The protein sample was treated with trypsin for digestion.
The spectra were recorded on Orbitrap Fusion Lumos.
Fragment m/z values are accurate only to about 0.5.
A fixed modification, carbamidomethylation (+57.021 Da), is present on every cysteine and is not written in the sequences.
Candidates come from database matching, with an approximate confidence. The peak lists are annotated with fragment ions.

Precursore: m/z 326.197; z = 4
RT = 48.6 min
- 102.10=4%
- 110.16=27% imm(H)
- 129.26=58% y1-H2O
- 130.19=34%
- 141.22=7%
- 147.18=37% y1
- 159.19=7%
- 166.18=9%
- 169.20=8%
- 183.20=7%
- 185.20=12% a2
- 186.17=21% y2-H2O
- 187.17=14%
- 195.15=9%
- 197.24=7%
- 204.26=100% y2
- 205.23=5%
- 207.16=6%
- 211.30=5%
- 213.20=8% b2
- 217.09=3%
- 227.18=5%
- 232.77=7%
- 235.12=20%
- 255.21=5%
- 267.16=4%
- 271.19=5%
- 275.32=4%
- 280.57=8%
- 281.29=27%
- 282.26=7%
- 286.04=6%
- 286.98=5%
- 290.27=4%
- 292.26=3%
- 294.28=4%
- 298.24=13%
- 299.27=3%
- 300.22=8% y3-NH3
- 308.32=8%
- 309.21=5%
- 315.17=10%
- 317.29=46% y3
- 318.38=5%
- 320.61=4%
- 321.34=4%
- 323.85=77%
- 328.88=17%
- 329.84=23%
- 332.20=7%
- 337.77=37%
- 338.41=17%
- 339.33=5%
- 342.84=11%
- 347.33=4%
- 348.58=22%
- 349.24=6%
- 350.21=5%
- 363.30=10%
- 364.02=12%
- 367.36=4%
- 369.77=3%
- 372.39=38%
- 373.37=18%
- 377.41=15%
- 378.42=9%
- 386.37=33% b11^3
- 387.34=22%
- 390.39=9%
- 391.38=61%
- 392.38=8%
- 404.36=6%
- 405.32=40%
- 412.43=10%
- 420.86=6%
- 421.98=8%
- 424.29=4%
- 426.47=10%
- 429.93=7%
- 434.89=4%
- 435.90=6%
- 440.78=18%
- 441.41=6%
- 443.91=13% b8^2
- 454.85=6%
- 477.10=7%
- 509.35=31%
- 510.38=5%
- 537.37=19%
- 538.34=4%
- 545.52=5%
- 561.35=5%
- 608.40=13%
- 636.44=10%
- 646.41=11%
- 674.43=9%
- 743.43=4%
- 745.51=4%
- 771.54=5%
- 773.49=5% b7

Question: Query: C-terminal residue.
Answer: Lysine [K].

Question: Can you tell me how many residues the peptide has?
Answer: 12 residues in total.

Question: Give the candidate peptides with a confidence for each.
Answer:
- DPHGIRPLVLGK 0.99

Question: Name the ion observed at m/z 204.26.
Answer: m/z 204.26 is assigned as y2, that is, the last 2 residues (GK), charge 1+.

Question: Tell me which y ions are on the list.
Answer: y1, y2 and y3.